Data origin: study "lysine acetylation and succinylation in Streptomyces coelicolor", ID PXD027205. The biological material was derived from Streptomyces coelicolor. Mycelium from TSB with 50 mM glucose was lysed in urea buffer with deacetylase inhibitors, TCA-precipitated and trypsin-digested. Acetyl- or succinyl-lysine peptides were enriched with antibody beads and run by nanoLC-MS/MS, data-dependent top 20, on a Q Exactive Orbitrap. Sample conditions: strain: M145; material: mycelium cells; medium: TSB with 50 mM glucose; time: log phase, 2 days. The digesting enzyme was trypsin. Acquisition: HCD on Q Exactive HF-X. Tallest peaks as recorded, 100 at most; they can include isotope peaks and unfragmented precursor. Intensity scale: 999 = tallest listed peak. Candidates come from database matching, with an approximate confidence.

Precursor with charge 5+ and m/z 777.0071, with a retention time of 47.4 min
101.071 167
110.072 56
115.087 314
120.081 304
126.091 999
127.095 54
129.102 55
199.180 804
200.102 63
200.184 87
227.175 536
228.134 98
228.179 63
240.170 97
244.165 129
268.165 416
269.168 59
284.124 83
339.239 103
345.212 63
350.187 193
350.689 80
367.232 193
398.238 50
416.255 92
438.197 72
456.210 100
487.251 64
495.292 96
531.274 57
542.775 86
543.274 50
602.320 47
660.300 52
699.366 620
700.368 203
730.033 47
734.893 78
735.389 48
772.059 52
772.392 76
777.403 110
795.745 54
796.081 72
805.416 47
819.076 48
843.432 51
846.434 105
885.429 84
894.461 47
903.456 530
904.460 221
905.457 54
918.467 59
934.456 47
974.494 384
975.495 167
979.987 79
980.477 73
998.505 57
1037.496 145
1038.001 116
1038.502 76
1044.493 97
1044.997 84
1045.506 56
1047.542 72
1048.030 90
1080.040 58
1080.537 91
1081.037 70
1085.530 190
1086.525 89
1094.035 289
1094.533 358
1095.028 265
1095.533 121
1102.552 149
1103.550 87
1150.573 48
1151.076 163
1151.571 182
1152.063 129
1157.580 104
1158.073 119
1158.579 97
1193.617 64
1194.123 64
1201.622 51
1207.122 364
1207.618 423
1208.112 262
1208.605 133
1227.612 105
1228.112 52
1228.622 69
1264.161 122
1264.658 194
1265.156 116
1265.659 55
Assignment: LLLDGLADHWSLDGLTHHVYGVPK(+42.01)VQAGFPADATPK
Assignment confidence: 99%
Modified residues: acetylation on K24; Molecular formula: C179H270N46O51; Monoisotopic mass: 3879.9948 Da; Share of listed intensity explained: 68%; Cleavages seen: 15 of 35; From protein: Lysine--tRNA ligase (lysS, Q9X895); Position in protein: 497-532; Order not fixed by the main ion series: L3-V19, Y20-G21, P23-K24, P35-K36
Fragment assignments: 244.165 y2, 345.212 y3, 416.255 y4, 531.274 y5, 602.320 y6, 699.366 y7, 350.187 y7²⁺, 846.434 y8, 903.456 y9, 974.494 y10, 1102.552 y11, 1201.622 y12, 734.893 y14²⁺, 894.461 y17²⁺, 227.175 b2, 1047.542 b19²⁺, 1157.580 b21²⁺, 772.059 b21³⁺, 1207.122 b22²⁺, 129.102 y1-H2O, 398.238 y4-H2O, 1085.530 y11-NH3, 542.775 y11-H2O²⁺, 199.180 a2, 200.102 internal-QA, 228.134 internal-VQ, 240.170 internal-PK(+42.01)-CO, 268.165 internal-PK(+42.01), 284.124 internal-PAD, 367.232 internal-VPK(+42.01), 456.210 internal-PADAT, 495.292 internal-PK(+42.01)VQ, 101.071 Imm-Q, 110.072 Imm-H, 120.081 Imm-F, 126.091 Imm-K(ac)-NH3, 127.095 Imm-K(ac)-NH3 M+1, 200.184 a2 M+1, 228.179 b2 M+1, 269.168 internal-PK(+42.01) M+1, 350.689 y7²⁺ M+1, 543.274 y11-H2O²⁺ M+1, 700.368 y7 M+1, 735.389 y14²⁺ M+1, 772.392 b21³⁺ M+1, 904.460 y9 M+1, 905.457 y9 M+2, 975.495 y10 M+1, 1086.525 y11-NH3 M+1, 1103.550 y11 M+1, 1158.073 b21²⁺ M+1, 1158.579 b21²⁺ M+2, 1207.618 b22²⁺ M+1, 1208.112 b22²⁺ M+2, 1208.605 b22²⁺ M+3